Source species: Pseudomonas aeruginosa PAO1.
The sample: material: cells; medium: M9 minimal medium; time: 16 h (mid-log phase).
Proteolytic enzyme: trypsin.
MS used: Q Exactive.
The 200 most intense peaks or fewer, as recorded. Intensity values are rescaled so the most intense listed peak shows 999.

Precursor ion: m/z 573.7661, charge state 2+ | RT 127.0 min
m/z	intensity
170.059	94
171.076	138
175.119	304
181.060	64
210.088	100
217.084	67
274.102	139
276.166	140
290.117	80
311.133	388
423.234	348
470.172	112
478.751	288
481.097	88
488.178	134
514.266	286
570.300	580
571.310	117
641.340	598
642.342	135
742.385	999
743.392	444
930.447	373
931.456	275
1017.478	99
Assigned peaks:
175.119 → y1
276.166 → y2
423.234 → y3
570.300 → y4
641.340 → y5
742.385 → y6
930.447 → y8
1017.478 → y9
217.084 → b2
274.102 → b3
488.178 → b5-H2O
290.117 → internal-GMT
642.342 → y5 isotope
743.392 → y6 isotope
931.456 → y8 isotope
First choice: ESGMTAFFTR (prob. 99%)
Precursor error: +0.1 ppm; Bond coverage: 9 of 9; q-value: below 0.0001; Protein's organism: Pseudomonas aeruginosa; Stretches of unproven order: none